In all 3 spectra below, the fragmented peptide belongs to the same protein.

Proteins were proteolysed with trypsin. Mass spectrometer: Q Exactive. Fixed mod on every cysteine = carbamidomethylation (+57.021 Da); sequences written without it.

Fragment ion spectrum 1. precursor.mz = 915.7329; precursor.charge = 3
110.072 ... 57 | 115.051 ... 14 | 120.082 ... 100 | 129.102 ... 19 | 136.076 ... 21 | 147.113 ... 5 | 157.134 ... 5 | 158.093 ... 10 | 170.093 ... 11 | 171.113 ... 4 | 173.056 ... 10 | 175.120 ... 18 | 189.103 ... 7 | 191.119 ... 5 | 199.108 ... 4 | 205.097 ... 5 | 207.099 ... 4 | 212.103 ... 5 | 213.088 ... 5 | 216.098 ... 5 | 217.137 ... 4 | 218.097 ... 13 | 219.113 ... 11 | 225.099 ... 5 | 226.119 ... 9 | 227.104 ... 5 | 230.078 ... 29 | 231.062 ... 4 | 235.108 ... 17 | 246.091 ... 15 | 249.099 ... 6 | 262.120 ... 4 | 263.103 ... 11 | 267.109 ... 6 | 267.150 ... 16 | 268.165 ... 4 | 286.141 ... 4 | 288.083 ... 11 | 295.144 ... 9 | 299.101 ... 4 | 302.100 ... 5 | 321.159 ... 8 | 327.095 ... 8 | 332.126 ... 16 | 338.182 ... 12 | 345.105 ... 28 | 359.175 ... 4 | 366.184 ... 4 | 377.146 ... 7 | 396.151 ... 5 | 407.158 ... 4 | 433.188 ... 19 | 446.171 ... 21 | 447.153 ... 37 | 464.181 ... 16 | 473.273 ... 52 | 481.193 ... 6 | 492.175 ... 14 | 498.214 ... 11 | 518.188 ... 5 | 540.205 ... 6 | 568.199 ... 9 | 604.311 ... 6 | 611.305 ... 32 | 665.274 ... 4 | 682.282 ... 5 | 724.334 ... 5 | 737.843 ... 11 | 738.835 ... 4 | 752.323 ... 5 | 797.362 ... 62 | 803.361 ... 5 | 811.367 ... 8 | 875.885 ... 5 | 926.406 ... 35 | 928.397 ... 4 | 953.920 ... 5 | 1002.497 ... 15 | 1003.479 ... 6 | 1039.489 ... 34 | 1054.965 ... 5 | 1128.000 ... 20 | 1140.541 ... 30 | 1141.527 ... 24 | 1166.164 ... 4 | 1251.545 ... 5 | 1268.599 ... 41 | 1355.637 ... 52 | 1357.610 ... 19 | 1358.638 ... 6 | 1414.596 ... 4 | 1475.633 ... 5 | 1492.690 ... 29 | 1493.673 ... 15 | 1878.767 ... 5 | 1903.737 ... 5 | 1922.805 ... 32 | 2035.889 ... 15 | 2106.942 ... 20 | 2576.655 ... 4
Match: GGDDFFALGDEEHSQTLEGELCYR (confidence 0.99)
Peak identities: 175.120 is y1; 338.182 is y2; 498.214 is y3; 611.305 is y4; 797.362 is y6; 926.406 is y7; 1039.489 is y8; 1140.541 is y9; 1268.599 is y10; 1355.637 is y11; 1492.690 is y12; 811.367 is y13^2+; 875.885 is y14^2+; 1922.805 is y16; 2035.889 is y17; 2106.942 is y18; 115.051 is b2; 230.078 is b3; 345.105 is b4; 492.175 is b5; 158.093 is y1-NH3; 321.159 is y2-NH3; 481.193 is y3-NH3; 737.843 is y12-H2O^2+; 327.095 is b4-H2O; 464.181 is a5; 171.113 is int(LG); 173.056 is int(GD); 191.119 is int(FA-CO); 216.098 is int(SQ); 219.113 is int(FA); 225.099 is int(HS); 231.062 is int(DD); 235.108 is int(DF-CO); 249.099 is int(EH-H2O); 263.103 is int(DF); 267.109 is int(EH); 267.150 is int(FF-CO); 286.141 is int(LGD); 288.083 is int(GDD); 295.144 is int(FF); 302.100 is int(GDE); 366.184 is int(FFA); 396.151 is int(EEH); 110.072 is H immonium; 120.082 is F immonium; 136.076 is Y immonium

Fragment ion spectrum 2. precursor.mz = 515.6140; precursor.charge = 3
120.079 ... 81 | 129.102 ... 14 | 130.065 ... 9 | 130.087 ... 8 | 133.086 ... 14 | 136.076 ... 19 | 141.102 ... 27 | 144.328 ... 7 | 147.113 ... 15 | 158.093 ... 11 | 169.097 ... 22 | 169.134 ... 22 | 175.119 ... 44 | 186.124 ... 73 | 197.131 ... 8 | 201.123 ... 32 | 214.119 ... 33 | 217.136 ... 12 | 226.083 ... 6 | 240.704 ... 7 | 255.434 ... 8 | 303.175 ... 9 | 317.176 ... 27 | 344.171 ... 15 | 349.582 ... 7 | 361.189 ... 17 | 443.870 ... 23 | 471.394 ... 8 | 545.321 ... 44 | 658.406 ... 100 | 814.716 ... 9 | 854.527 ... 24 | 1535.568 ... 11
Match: NVFSENPVIAIWR (confidence 0.99)
Peak identities: 175.119 is y1; 545.321 is y4; 658.406 is y5; 854.527 is y7; 214.119 is b2; 361.189 is b3; 158.093 is y1-NH3; 344.171 is y2-NH3; 186.124 is a2; 169.134 is int(PV-CO); 197.131 is int(PV); 120.079 is F immonium

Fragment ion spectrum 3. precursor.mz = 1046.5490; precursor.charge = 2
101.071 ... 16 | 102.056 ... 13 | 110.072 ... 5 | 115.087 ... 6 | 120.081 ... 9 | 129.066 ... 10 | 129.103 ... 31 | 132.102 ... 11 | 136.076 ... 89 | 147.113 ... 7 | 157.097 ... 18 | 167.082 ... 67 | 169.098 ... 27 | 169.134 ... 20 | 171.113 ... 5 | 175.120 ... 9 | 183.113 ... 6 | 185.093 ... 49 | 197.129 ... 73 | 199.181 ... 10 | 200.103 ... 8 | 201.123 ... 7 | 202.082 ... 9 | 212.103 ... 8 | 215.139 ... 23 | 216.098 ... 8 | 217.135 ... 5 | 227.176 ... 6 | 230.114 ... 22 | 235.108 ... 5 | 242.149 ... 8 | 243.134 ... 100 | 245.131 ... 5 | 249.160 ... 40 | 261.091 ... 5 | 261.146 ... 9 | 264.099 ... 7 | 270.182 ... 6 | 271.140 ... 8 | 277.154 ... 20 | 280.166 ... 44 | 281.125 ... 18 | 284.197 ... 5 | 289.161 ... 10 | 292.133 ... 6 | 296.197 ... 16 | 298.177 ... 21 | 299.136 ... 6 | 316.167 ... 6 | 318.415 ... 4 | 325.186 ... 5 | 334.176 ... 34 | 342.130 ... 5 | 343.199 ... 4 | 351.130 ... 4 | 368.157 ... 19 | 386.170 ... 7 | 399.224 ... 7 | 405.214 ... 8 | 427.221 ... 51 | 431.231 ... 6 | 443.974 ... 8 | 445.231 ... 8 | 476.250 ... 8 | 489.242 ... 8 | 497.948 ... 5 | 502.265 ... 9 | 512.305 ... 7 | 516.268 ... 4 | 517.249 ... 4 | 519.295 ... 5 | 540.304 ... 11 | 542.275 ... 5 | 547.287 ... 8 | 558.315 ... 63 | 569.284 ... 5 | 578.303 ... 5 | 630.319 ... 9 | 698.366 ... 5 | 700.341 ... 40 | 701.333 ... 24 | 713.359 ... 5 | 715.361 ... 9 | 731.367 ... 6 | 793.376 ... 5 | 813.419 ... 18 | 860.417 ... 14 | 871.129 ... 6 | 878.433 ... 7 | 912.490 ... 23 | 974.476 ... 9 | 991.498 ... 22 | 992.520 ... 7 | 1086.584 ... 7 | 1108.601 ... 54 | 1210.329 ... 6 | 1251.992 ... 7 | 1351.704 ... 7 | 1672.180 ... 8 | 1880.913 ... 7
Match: YLGAAATTEILTQSNPSIEL (confidence 0.99)
Peak identities: 132.102 is y1; 261.146 is y2; 558.315 is y5; 277.154 is b2; 334.176 is b3; 405.214 is b4; 476.250 is b5; 547.287 is b6; 878.433 is b9; 243.134 is y2-H2O; 540.304 is y5-H2O; 316.167 is b3-H2O; 630.319 is b7-H2O; 731.367 is b8-H2O; 860.417 is b9-H2O; 1086.584 is b11-H2O; 249.160 is a2; 519.295 is a6; 200.103 is int(GAA); 242.149 is int(LGA); 271.140 is int(GAAA); 280.166 is int(PSI-H2O); 281.125 is int(SNP-H2O); 298.177 is int(PSI); 299.136 is int(SNP); 325.186 is int(LTQ-H2O); 343.199 is int(LTQ); 386.170 is int(SNPS); 427.221 is int(PSIE); 445.231 is int(TTEI); 101.071 is Q immonium; 102.056 is E immonium; 136.076 is Y immonium
Likely also present: IIGIDLGTTNSCVAIMEGGEPVVIPNAEGGR (3+, m/z 1047.20): 175.120 is y1; 227.176 is b2; 284.197 is b3; 289.161 is y3; 489.242 is y5; 512.305 is b5; 700.341 is y7; 813.419 is y8; 912.490 is y9; 1351.704 is y14

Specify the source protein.
B3/B4 tRNA-binding domain-containing protein (HMPREF9195_01531, A0AA87TEJ6, Treponema medium).

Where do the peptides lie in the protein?
NVFSENPVIAIWR (55-67), GGDDFFALGDEEHSQTLEGELCYR (136-159), YLGAAATTEILTQSNPSIEL (215-234).

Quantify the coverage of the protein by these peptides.
Coverage = 57/234 residues = 24%.